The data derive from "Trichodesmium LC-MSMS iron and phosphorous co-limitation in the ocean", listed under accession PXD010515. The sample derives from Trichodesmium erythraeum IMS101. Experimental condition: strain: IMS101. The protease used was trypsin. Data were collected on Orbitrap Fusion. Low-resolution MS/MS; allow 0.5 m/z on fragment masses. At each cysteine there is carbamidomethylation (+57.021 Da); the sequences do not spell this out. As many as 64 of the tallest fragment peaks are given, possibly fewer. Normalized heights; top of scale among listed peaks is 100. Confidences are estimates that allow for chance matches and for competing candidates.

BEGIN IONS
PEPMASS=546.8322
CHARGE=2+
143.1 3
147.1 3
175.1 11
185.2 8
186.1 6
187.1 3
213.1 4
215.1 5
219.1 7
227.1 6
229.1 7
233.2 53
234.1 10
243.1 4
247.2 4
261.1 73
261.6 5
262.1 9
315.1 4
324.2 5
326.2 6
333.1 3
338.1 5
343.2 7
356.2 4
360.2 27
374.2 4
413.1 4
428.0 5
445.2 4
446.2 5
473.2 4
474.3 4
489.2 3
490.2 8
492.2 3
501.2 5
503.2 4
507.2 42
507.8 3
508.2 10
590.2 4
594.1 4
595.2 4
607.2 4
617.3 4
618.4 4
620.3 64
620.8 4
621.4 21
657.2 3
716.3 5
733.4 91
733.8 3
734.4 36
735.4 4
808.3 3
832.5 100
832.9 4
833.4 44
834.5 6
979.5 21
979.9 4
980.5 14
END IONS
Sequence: IFVLLFNAR
Reliability: 0.99
PTMs: none; Chemical formula: C54H85N13O11; Calculated mass: 1091.6492 Da; Mass error: +0.6 ppm; Share of listed intensity explained: 60%; Cleavages seen: 6 of 8; From protein: DUF3110 domain-containing protein (Tery_0341, Q119L0); Protein's organism: Trichodesmium erythraeum; Measured neutral mass: 1091.650 Da
Assigned peaks: y1 175.1, y2-NH3 229.1, a2 233.2, b2-H2O 243.1, b2 261.1, b3 or y3 360.2, b4 473.2, y4-H2O 489.2, y4 507.2, y5 620.3, y6-NH3 716.3, y6 733.4, y7 832.5, y8 979.5